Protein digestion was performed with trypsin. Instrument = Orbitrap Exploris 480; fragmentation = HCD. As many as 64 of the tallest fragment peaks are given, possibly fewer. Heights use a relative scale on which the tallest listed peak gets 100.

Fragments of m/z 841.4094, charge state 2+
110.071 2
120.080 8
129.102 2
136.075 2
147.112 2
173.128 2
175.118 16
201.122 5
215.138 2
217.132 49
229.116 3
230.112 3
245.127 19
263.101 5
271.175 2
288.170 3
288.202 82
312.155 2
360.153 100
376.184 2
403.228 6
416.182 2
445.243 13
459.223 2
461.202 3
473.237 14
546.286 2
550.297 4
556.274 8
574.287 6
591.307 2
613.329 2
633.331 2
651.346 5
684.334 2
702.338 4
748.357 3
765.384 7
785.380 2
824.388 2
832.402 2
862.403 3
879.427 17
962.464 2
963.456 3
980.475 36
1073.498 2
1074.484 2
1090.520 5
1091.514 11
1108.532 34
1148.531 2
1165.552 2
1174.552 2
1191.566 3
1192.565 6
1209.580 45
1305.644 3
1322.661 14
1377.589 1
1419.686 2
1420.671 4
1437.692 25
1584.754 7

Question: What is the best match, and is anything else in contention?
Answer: PFDLTQTNNTFDIR
Match confidence: 99%

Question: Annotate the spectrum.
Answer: 120.080 = immonium F; 175.118 = y1; 201.122 = int DL-CO; 215.138 = int LT; 217.132 = a2; 229.116 = int DL; 230.112 = int TQ; 245.127 = b2; 263.101 = int FD; 271.175 = y2-NH3; 288.202 = y2; 360.153 = b3; 376.184 = int FDL; 403.228 = y3; 445.243 = a4; 473.237 = b4; 546.286 = a5; 550.297 = y4; 556.274 = b5-H2O; 574.287 = b5; 633.331 = y5-H2O; 651.346 = y5; 684.334 = b6-H2O; 702.338 = b6; 748.357 = y6-NH3; 765.384 = y6; 785.380 = b7-H2O; 832.402 = precursor-H2O++; 862.403 = y7-NH3; 879.427 = y7; 962.464 = y8-H2O; 963.456 = y8-NH3; 980.475 = y8; 1090.520 = y9-H2O; 1091.514 = y9-NH3; 1108.532 = y9; 1191.566 = y10-H2O; 1209.580 = y10; 1305.644 = y11-NH3; 1322.661 = y11; 1377.589 = b12-NH3; 1419.686 = y12-H2O; 1420.671 = y12-NH3; 1437.692 = y12; 1584.754 = y13

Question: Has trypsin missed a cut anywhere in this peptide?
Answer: It has none.

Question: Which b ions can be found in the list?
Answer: b2, b3, b4, b5 and b6.

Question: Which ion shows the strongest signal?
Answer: Peak at m/z 360.153, assigned b3: the first 3 residues (PFD), charge 1+.

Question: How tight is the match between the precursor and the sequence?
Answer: m/z (calc) = 841.4127; error = -3.9 ppm.